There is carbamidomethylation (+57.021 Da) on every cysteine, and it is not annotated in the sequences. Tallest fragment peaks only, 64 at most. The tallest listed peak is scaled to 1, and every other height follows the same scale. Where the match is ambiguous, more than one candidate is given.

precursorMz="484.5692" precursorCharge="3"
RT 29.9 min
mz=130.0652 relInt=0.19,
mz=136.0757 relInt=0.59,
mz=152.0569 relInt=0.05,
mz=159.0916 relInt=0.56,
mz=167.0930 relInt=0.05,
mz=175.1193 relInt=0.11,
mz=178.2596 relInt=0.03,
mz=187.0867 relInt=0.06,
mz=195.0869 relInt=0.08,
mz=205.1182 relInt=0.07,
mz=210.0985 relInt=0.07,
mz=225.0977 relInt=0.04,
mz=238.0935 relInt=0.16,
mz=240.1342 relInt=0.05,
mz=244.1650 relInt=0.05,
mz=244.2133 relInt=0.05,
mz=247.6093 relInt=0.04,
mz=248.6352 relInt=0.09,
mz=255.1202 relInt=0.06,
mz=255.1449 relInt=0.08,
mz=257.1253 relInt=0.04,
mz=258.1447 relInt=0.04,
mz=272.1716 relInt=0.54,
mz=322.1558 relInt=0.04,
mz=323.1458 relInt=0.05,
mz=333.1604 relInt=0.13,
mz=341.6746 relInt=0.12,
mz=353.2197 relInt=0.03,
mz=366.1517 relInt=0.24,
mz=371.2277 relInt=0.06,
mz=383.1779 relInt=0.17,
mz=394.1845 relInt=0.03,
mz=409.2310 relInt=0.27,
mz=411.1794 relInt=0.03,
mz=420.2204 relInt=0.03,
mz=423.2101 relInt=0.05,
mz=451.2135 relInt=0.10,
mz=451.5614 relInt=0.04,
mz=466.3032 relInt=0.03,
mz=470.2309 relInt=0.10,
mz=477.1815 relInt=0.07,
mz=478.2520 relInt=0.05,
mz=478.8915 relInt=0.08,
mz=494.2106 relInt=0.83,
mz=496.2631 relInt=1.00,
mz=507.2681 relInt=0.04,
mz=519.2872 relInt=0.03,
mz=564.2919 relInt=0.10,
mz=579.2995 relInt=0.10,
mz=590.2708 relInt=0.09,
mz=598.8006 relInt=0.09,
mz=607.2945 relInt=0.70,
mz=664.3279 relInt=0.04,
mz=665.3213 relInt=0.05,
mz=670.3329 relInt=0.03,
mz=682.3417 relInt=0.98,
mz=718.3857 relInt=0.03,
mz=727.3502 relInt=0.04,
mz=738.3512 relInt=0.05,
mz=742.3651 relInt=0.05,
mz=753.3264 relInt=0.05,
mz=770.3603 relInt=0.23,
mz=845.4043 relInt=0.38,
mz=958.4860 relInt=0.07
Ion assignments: y5 (494.2106), y6 (607.2945), b8(2+) (423.2101), precursor-NH3(3+) (478.8915)
Leading candidate: TQSSDVRALETSSA (60%); alternatively something else (40%)
Measured neutral mass: 1450.686 Da

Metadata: The sample was obtained from Mus musculus. Proteins were proteolysed with trypsin. The peptide ions were fragmented by HCD; the mass spectrometer was Orbitrap Fusion Lumos.